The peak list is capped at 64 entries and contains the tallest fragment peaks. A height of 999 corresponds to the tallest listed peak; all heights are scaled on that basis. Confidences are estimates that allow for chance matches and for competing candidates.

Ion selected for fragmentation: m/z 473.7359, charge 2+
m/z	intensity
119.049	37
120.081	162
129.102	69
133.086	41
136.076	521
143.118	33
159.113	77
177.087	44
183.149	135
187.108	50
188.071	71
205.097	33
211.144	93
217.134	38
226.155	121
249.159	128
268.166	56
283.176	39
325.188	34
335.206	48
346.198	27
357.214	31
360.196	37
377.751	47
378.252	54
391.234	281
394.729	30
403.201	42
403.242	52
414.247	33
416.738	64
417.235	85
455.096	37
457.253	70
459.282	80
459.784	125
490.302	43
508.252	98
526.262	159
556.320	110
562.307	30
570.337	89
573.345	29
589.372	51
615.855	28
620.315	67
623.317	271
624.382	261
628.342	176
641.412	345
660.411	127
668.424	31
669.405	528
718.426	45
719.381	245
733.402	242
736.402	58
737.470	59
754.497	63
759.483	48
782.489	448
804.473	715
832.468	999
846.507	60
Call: NPISNPFSA 0.90
PTMs: none
Elemental formula: C42H63N11O14
Calculated monoisotopic mass: 945.4556 Da
Precursor mass error: +1.7 ppm
Bond coverage: 4 of 8
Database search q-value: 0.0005
Protein: Histone deacetylase complex subunit SAP130 (SAP130, Q9H0E3)
Protein positions: 632-640
Neutral mass: 945.457 Da
Residues the ladder does not order: N1-I3, S4-N5, S8-A9
Peak annotations:
| m/z | ion |
|---|---|
| 623.317 | b6+ |
| 120.081 | F immonium |
| 526.262 | b5+ |
| 508.252 | b5-H2O+ |
| 177.087 | y2+ |
| 403.201 | y4-H2O+ |
| 325.188 | b3+ |
Probable co-eluting peptide: VSVAVVPKF (2+, m/z 473.29): b2+ 187.108, b4+ 357.214, y3+ 391.234, y4+ 490.302, y5+ 589.372, y6+ 660.411, y8+ 846.507

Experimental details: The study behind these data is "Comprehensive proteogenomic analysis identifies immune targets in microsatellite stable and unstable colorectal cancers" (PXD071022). The specimen is from Homo sapiens. Conditions of this sample: material: primary tumor tissue (colon); clinical group: colorectal adenocarcinoma; extract: HLA class I peptides (W6/32 immunoprecipitation). There was no protease digestion in this experiment. Run on Orbitrap Ascend.